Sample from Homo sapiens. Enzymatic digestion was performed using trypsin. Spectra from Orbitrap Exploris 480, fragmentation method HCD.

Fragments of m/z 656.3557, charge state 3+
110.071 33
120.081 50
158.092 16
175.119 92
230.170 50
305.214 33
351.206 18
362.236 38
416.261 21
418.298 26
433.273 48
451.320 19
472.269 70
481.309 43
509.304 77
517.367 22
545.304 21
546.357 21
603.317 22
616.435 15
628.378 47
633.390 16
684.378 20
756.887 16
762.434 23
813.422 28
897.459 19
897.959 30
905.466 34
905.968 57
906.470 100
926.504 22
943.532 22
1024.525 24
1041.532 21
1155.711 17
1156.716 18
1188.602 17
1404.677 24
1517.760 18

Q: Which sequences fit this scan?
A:
  [TMTpro]-QLSEFDIEREQLR (prob. 0.99)

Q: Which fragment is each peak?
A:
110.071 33 n/a
120.081 50 imm(F)
158.092 16 y1-NH3
175.119 92 y1
230.170 50 n/a
305.214 33 tag ion
351.206 18 y5++
362.236 38 n/a
416.261 21 y3
418.298 26 n/a
433.273 48 b1
451.320 19 n/a
472.269 70 y7++
481.309 43 n/a
509.304 77 n/a
517.367 22 n/a
545.304 21 y4
546.357 21 b2
603.317 22 y9++
616.435 15 n/a
628.378 47 n/a
633.390 16 b3
684.378 20 y5-NH3
756.887 16 n/a
762.434 23 b4
813.422 28 y6-NH3
897.459 19 n/a
897.959 30 n/a
905.466 34 n/a
905.968 57 n/a
906.470 100 n/a
926.504 22 y7-NH3
943.532 22 y7
1024.525 24 b6
1041.532 21 y8-NH3
1155.711 17 n/a
1156.716 18 n/a
1188.602 17 y9-NH3
1404.677 24 y11-NH3
1517.760 18 y12-NH3